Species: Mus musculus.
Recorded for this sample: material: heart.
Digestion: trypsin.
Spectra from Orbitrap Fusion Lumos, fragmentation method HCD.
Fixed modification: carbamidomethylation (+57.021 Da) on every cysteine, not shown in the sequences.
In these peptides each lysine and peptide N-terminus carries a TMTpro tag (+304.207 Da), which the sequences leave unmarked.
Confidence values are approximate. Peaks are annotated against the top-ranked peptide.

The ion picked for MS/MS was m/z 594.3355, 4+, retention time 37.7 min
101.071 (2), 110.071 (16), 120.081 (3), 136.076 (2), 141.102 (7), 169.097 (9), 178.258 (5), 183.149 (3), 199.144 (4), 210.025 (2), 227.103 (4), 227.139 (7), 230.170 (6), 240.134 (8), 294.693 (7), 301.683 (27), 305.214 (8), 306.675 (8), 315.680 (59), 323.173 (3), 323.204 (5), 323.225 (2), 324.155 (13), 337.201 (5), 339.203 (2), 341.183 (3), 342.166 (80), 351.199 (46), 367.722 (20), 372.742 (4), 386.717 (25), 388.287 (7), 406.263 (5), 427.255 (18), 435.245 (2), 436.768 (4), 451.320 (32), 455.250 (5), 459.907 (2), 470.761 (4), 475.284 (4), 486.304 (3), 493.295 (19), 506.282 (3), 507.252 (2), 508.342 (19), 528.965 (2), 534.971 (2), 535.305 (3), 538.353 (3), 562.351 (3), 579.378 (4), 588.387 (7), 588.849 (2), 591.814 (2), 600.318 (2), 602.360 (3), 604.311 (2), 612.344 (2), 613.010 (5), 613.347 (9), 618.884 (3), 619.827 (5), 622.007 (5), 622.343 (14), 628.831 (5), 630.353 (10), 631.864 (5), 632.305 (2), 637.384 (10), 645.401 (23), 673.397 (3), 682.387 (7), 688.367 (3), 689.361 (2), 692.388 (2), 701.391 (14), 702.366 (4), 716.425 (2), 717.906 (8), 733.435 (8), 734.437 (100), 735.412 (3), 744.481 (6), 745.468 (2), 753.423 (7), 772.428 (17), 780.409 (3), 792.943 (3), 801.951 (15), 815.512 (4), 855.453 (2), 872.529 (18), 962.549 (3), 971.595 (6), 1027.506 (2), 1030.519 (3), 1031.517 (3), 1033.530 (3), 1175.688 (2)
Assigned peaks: y_1 +K (451.320), y_2++ +H (294.693), y_3 +G (645.401), y_3++ (323.204), y_4++ +V (372.742), y_5 +A (815.512), y_6 +G (872.529), y_6++ (436.768), y_7 +V (971.595), y_7++ (486.304), y_9 +GF (1175.688), y_10++ +S (631.864), y_11++ +T (682.387), y_12++ +A (717.906), y_13++ +A (753.423), y_14++ +P (801.951), y_14+++ (534.971), b_1 +T (406.263), b_2 +S (493.295), b_3 +H (630.353), b_3++ (315.680), b_4 +A (701.391), b_4++ (351.199), b_5 +A (772.428), b_5++ (386.717), b_6++ +P (435.245), b_7++ +A (470.761), b_8++ +A (506.282), b_10++ +TS (600.318), b_11++ +G (628.831), b_12++ +F (702.366), b_14++ +VG (780.409), y_14-H2O++ (792.943), b_2-H2O (475.284), b_3-H2O (612.344), b_3-H2O++ (306.675), b_11-H2O++ (619.827), a_3 (602.360), a_4 (673.397), AP-CO internal (141.102), AP internal (169.097), AAP internal (240.134), PAAT internal (341.183), imm. H (110.071), imm. F (120.081), cleaved tag (305.214), y_14+++ M+1 (535.305)
What it could be: {"TSHAAPAATSGFVGAVGHK": "99%"}
Molecular formula: C93[13C]14H170N26[15N]4O30; Calculated mass: 2373.3050 Da; Intensity explained: 50%; Bond coverage: 18 of 18; Source protein: Peroxisomal multifunctional enzyme type 2 (Hsd17b4, P51660); Taxon: Mus musculus